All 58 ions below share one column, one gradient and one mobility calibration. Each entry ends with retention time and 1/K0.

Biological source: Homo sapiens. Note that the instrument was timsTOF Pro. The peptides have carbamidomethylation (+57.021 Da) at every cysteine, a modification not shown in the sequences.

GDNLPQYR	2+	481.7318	28.3	0.803
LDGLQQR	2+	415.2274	21.1	0.757
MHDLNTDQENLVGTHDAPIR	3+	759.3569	44.0	0.973
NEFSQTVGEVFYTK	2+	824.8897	69.2	1.047
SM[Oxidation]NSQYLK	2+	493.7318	15.9	0.824
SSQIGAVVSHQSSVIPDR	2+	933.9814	45.0	1.199
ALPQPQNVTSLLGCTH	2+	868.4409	71.6	1.056
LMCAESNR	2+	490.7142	16.0	0.834
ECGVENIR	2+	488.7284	24.4	0.826
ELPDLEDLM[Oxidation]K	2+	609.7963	61.7	0.902
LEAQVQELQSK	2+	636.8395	35.9	0.920
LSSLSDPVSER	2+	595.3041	39.0	0.897
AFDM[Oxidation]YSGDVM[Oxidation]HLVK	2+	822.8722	51.8	1.097
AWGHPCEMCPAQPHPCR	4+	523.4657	31.6	0.842
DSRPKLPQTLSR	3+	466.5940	30.6	0.778
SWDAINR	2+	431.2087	32.5	0.778
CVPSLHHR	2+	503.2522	3.9	0.842
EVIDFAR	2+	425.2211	42.6	0.787
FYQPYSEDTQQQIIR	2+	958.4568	54.4	1.112
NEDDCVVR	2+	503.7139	18.2	0.811
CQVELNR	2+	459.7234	22.0	0.795
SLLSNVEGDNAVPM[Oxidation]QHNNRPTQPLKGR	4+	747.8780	41.3	0.893
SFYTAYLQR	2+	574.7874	54.0	0.885
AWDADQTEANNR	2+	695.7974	25.7	0.947
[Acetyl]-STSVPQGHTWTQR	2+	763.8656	35.7	1.022
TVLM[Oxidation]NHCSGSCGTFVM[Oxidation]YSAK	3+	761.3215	40.2	0.908
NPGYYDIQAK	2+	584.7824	35.3	0.892
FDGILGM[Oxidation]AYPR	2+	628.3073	59.0	0.937
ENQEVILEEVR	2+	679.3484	51.1	0.955
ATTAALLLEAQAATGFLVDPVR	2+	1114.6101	105.0	1.259
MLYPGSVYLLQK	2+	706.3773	71.0	0.976
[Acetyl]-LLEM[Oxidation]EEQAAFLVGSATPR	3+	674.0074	58.1	0.975
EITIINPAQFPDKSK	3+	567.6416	50.9	0.847
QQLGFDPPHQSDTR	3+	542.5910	43.7	0.870
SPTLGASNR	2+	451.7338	15.4	0.790
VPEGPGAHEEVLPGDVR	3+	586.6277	41.7	0.875
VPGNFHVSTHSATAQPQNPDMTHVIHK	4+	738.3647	39.7	0.982
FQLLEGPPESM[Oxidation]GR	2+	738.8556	55.8	0.992
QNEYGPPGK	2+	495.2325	18.5	0.825
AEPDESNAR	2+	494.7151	1.4	0.805
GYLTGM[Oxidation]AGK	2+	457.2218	22.0	0.799
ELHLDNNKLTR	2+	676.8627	27.8	0.954
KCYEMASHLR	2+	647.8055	19.8	0.942
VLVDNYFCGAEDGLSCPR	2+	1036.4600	69.3	1.169
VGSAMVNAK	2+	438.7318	19.0	0.777
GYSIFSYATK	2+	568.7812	57.6	0.878
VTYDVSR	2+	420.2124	22.9	0.765
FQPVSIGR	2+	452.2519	39.9	0.798
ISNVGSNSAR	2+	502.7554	9.9	0.841
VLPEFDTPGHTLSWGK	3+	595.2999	64.9	0.805
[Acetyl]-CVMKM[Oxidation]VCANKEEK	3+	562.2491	17.4	0.820
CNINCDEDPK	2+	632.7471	19.5	0.937
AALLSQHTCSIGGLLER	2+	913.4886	74.9	1.176
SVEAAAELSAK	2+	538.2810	31.7	0.888
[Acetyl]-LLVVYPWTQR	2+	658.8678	95.7	0.954
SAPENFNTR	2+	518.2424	21.7	0.830
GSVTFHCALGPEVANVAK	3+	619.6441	52.0	0.921
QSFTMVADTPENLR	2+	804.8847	56.9	1.023